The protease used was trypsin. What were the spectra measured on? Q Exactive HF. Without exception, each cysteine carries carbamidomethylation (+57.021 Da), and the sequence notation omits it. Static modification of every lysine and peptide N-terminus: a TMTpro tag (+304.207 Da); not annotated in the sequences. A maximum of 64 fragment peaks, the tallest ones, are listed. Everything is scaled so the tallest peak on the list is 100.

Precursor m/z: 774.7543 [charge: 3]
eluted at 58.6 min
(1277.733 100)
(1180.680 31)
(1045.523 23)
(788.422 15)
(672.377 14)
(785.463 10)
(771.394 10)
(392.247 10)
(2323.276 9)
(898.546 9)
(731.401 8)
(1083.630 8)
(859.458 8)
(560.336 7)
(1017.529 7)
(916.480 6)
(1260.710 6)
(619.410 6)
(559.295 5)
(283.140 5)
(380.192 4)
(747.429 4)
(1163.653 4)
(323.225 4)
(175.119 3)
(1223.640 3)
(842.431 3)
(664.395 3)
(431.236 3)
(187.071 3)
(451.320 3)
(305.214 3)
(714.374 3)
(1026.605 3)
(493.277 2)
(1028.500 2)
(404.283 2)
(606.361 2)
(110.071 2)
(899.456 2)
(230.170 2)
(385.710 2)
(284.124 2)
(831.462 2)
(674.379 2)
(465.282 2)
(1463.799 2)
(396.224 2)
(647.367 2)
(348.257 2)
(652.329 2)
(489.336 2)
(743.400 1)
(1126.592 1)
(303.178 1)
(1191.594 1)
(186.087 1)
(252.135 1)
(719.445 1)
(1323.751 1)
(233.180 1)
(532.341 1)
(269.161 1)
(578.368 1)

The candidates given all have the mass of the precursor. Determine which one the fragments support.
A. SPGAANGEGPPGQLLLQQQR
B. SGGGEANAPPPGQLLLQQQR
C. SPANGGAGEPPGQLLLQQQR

The answer is C, SPANGGAGEPPGQLLLQQQR.

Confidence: 99%
Assigned peaks: 175.119 is y(1) | 186.087 is int. AN | 187.071 is int. GE | 252.135 is int. PPG | 283.140 is int. PAN | 284.124 is int. GEP | 303.178 is y(2) | 305.214 is cleaved tag | 380.192 is int. PPGQ | 392.247 is b(1) | 396.224 is int. PGQL | 431.236 is y(3) | 493.277 is int. PPGQL | 532.341 is a(3) | 559.295 is y(4) | 560.336 is b(3) | 606.361 is int. PPGQLL | 672.377 is y(5) | 674.379 is b(4) | 714.374 is b(5)-NH3 | 731.401 is b(5) | 771.394 is b(6)-NH3 | 785.463 is y(6) | 788.422 is b(6) | 831.462 is a(7) | 842.431 is b(7)-NH3 | 859.458 is b(7) | 898.546 is y(7) | 899.456 is b(8)-NH3 | 916.480 is b(8) | 1017.529 is a(9) | 1026.605 is y(8) | 1028.500 is b(9)-NH3 | 1045.523 is b(9) | 1083.630 is y(9) | 1163.653 is y(10)-NH3 | 1180.680 is y(10) | 1260.710 is y(11)-NH3 | 1277.733 is y(11) | 1463.799 is y(13)